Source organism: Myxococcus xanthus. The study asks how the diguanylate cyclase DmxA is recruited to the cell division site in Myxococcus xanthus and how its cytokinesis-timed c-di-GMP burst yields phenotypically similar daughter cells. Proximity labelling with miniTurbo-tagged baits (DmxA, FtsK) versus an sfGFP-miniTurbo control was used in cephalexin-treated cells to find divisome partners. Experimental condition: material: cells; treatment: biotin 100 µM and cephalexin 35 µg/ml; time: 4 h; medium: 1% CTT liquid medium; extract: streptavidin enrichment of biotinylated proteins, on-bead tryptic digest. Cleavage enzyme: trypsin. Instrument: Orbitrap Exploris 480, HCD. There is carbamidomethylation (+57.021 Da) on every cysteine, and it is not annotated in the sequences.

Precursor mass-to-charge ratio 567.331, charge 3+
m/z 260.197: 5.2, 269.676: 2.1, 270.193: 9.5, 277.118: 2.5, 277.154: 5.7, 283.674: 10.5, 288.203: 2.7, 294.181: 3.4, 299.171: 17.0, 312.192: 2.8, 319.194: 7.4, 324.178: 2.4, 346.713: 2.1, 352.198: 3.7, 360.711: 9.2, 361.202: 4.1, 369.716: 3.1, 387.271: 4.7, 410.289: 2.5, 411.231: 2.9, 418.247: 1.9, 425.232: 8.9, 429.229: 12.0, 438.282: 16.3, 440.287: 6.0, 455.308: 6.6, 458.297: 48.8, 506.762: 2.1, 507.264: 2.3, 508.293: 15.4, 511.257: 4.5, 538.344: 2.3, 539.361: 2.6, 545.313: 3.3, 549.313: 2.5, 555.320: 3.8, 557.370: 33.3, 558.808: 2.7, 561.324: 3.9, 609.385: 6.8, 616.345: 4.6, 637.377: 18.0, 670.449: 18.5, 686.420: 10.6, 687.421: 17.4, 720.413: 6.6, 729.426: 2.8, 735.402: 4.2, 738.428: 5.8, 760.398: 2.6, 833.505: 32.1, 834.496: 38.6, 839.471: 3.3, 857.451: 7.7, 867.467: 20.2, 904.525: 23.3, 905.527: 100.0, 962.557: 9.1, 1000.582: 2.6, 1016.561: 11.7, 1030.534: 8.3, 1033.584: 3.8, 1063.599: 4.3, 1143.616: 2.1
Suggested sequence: RLPAQATEYIVPTLK
Chance of being right: 99%
Not ruled out: none close
Calculated monoisotopic mass: 1698.9669 Da
Explained intensity: 50%
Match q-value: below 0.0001
Precursor neutral mass: 1698.971 Da
Matched peaks: 260.197 is y2; 270.193 is b2; 277.154 is internal YI; 283.674 is b5++; 294.181 is internal PTL-H2O; 312.192 is internal PTL; 319.194 is b6++; 360.711 is b7-H2O++; 361.202 is b7-NH3++; 369.716 is b7++; 410.289 is a4; 425.232 is b8-H2O++; 438.282 is b4; 440.287 is y4-H2O; 458.297 is y4; 506.762 is b9-H2O++; 507.264 is b9-H2O++ isotope; 539.361 is y5-H2O; 549.313 is b5-NH3; 557.370 is y5; 561.324 is precursor-H2O+++; 609.385 is a6; 637.377 is b6; 670.449 is y6; 720.413 is b7-H2O; 738.428 is b7; 833.505 is y7; 839.471 is a8; 867.467 is b8; 962.557 is y8; 1030.534 is b9; 1063.599 is y9; 1143.616 is b10
Probably mixed in: VQAFEGIVIR, charge 2, m/z 566.33; its peaks: 288.203 is y2; 299.171 is b3; 387.271 is y3; 686.420 is y6; 904.525 is y8